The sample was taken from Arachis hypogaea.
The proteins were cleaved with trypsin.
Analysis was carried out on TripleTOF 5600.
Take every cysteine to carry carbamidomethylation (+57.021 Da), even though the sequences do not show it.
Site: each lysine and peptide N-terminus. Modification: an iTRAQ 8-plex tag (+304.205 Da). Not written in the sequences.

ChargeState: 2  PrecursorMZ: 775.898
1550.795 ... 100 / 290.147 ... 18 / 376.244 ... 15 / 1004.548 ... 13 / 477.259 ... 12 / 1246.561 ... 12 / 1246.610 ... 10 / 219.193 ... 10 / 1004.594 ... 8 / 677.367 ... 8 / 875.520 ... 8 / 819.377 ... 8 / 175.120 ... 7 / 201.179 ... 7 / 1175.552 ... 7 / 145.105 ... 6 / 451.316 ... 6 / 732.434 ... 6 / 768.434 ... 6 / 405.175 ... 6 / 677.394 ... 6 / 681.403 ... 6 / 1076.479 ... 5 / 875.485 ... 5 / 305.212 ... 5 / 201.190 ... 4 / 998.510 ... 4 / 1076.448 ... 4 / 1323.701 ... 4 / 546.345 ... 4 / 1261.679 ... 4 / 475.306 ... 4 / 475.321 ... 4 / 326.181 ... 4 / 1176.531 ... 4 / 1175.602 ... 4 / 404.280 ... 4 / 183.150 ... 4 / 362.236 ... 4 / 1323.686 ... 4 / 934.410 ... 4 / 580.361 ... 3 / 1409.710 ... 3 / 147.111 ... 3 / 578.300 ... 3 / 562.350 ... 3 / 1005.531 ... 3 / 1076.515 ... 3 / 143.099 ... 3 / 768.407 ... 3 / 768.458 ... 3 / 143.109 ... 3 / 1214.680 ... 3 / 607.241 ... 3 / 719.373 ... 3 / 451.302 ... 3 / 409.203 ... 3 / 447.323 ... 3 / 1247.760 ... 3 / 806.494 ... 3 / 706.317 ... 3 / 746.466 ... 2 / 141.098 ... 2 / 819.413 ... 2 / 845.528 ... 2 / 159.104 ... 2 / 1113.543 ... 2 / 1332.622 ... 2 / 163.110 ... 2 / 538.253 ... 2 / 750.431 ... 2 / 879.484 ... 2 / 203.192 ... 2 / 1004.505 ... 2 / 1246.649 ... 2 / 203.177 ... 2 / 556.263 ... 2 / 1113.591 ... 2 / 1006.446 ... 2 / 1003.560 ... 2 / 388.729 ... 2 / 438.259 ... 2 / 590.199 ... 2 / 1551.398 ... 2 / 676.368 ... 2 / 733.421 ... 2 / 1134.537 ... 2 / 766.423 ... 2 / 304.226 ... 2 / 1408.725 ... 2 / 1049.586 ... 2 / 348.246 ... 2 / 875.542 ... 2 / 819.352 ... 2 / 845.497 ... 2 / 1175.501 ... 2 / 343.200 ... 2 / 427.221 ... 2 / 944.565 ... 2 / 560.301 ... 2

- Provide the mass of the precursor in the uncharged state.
  (m/z − 1.00728) × 2 = 1549.781 Da.

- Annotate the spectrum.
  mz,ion
175.12,y1
290.15,y2
405.18,y3
607.24,y5
819.38,y7
934.41,y8
1076.48,y10
1175.55,y11
376.24,b1
475.32,b2
546.35,b3
732.43,b5
845.50,b6
944.57,b7
1261.68,b10
590.20,y5-NH3
447.32,a2
1550.80,p
305.21,tag ion

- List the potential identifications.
  * AVAADLVSDDDR	0.99

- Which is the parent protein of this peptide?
  Protein-lysine N-methyltransferase Ahy_B04g071885 (Ahy_B04g071885, A0A444ZLW1), residues 20 to 31 (shared; other genes: 2).

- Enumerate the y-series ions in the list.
  y1, y2, y3, y5, y7, y8, y10 and y11.

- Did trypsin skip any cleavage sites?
  No missed cleavages.